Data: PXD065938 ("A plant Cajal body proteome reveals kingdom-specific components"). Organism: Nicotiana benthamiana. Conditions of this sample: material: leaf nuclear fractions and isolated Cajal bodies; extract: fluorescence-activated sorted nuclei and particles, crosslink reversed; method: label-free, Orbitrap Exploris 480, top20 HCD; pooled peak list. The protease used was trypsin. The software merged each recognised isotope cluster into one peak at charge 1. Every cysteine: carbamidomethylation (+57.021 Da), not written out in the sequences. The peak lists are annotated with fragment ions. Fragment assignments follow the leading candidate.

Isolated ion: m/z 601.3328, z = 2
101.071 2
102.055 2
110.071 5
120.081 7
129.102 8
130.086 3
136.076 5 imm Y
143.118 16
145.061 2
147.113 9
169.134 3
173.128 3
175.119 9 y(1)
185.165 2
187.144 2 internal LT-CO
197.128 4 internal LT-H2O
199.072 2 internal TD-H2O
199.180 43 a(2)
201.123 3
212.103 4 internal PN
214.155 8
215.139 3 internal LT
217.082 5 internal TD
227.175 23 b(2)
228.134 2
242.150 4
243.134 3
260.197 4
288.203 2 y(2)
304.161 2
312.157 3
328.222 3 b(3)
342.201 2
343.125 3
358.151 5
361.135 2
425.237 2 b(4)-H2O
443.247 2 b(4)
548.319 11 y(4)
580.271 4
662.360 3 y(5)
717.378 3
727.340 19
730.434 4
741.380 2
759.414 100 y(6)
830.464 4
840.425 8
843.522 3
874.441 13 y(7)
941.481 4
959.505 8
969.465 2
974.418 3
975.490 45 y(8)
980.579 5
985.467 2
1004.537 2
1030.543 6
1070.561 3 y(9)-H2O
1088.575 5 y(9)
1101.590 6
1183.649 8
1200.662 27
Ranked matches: {"LLTDPNPYLR": "99%"}
Share of listed intensity explained: 56%; Backbone bonds with an ion: 8 of 9; Precursor neutral mass: 1200.651 Da; Order not shown by the fragments: P7-Y8